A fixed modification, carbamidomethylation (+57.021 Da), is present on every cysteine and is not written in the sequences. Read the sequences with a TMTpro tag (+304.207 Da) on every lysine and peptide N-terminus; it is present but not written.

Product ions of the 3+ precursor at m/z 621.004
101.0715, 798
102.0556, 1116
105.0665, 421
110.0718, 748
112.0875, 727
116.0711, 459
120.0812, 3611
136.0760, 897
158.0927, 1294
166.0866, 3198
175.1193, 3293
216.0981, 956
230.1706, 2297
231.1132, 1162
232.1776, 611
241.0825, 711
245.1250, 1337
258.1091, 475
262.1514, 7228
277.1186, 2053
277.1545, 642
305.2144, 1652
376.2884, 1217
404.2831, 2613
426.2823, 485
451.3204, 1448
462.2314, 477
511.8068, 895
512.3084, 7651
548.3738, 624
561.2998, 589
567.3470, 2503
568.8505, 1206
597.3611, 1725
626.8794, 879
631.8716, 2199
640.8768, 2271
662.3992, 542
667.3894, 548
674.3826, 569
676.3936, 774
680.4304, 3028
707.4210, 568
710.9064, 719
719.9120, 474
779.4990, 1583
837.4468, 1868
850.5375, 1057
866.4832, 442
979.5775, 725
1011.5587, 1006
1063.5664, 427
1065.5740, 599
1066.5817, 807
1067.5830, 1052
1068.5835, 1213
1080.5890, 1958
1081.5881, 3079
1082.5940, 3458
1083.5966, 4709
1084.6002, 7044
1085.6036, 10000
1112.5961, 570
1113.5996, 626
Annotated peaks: {"y1 +F": 166.0866, "b2²⁺ +NK": 426.2823, "b4²⁺ +GD": 512.3084, "b5²⁺ +I": 568.8505, "b6²⁺ +G": 597.3611, "b7²⁺ +S": 640.8768, "b8²⁺ +A": 676.3936, "b9²⁺ +S": 719.9120, "y2-H2O": 277.1186, "b7-H2O²⁺": 631.8716, "b8-H2O²⁺": 667.3894, "b9-H2O²⁺": 710.9064, "internal-GSA": 216.0981, "Imm-Q": 101.0715, "Imm-E": 102.0556, "Imm-F": 120.0812, "cleaved tag": 305.2144}
Candidates:
1. NKGDIGSASQEF, firm
Modifications: only the fixed ones
Chemical formula: C68[13C]14H131N17[15N]4O27
Intensity explained: 28%
Cleavages seen: 8 of 11
Residues whose order the peaks leave open: N1-K2, G3-D4, Q10-E11

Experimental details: The sample is from Arabidopsis thaliana. Conditions of this sample: material: seedlings; medium: MS solid medium. For digestion, trypsin was used. Precursors were fragmented using HCD; instrument: Q Exactive HF.